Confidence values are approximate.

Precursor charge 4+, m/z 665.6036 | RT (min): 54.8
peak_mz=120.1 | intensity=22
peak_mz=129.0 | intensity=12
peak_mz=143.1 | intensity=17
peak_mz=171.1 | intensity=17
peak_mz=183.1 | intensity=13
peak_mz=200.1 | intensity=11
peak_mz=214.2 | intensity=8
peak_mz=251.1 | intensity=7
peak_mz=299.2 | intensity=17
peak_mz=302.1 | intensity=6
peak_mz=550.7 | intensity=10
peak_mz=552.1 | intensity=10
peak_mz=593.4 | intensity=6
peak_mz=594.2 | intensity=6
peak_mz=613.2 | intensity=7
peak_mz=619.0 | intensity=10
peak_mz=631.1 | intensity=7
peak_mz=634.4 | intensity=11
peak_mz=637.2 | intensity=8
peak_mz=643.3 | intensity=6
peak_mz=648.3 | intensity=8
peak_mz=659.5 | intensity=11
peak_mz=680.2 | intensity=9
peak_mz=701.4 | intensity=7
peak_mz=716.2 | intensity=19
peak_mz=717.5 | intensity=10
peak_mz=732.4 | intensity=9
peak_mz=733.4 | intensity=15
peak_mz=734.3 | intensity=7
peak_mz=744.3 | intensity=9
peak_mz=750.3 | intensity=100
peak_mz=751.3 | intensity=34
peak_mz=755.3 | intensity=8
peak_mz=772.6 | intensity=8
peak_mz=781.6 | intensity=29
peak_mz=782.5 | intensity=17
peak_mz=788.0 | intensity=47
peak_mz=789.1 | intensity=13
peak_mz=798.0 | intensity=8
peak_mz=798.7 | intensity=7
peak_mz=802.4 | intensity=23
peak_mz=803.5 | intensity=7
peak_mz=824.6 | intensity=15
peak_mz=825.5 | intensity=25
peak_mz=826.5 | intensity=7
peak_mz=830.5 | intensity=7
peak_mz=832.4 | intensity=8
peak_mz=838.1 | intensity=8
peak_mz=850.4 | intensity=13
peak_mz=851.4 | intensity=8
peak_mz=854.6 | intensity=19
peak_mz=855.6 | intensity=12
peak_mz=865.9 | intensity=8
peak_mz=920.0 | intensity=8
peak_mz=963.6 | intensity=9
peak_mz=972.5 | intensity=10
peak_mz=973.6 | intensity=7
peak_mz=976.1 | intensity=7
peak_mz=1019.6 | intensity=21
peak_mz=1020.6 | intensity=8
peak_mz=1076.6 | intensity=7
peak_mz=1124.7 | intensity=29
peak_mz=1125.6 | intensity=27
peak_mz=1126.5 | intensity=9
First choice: VAQLPLSLKDNGWHHICIAWTTR
Probability correct: 0.99
Next best: -
Modified residues: none
Mass error: -0.0 ppm
Intensity explained: 37%
Cleavages seen: 10 of 22
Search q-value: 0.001
Source protein: Neuronal pentraxin receptor (NPTXR, O95502)
Protein positions: 367-389
Protein's organism: Homo sapiens
Observed mass: 2658.385 Da
Fragment ions: 750.3 y19^3 | 788.0 y20^3 | 1124.7 y19^2 | 1019.6 y17^2 | 299.2 b3 | 143.1 a2 | 171.1 b2 | 850.4 y7 | 634.4 y5 | 619.0 b12^2 | 963.6 y8 | 680.2 y17^3 | 832.4 y7-18 | 851.4 y7 M+1 | 798.0 y13^2 | 976.1 y16^2

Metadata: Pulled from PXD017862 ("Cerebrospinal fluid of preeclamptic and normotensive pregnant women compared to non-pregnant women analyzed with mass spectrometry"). The sample originates from Homo sapiens. Sample conditions: material: cerebrospinal fluid. enzyme=trypsin. Spectra were recorded on Orbitrap Fusion Lumos using HCD fragmentation. Fragment tolerance: 0.5 m/z.